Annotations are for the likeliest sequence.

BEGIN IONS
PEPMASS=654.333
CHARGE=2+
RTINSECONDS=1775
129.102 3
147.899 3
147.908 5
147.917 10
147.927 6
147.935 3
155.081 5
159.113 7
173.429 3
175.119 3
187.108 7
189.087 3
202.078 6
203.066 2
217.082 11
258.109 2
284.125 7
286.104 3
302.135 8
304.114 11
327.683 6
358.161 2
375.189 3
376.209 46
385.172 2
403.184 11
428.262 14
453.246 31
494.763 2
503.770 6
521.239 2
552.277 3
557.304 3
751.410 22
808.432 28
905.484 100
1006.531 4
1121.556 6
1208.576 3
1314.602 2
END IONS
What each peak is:
* 175.12 = y1 +R
* 428.26 = y4 +GPV
* 557.30 = y5 +E
* 327.68 = y6^2 +P
* 751.41 = y7 +P
* 376.21 = y7^2
* 808.43 = y8 +G
* 905.48 = y9 +P
* 453.25 = y9^2
* 1006.53 = y10 +T
* 503.77 = y10^2
* 1121.56 = y11 +D
* 187.11 = b2 +VS
* 302.14 = b3 +D
* 403.18 = b4 +T
* 494.76 = y10-H2O^2
* 552.28 = y11-H2O^2
* 284.13 = b3-H2O
* 385.17 = b4-H2O
* 159.11 = a2
* 375.19 = a4
* 155.08 = PG internal
* 189.09 = DT-CO internal
* 203.07 = SD internal
* 217.08 = DT internal
* 286.10 = SDT-H2O internal
* 304.11 = SDT internal
Call: VSDTPGPPEGPVR
Assignment confidence: 0.99
Other contenders: nothing close
Share of listed intensity explained: 88% | Bond coverage: 9 of 12 | Precursor neutral mass: 1306.651 Da

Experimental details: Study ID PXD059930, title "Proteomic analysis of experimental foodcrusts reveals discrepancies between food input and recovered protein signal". Peptides were generated by digestion with trypsin. Fragmentation was carried out by HCD, with Orbitrap Fusion as the instrument.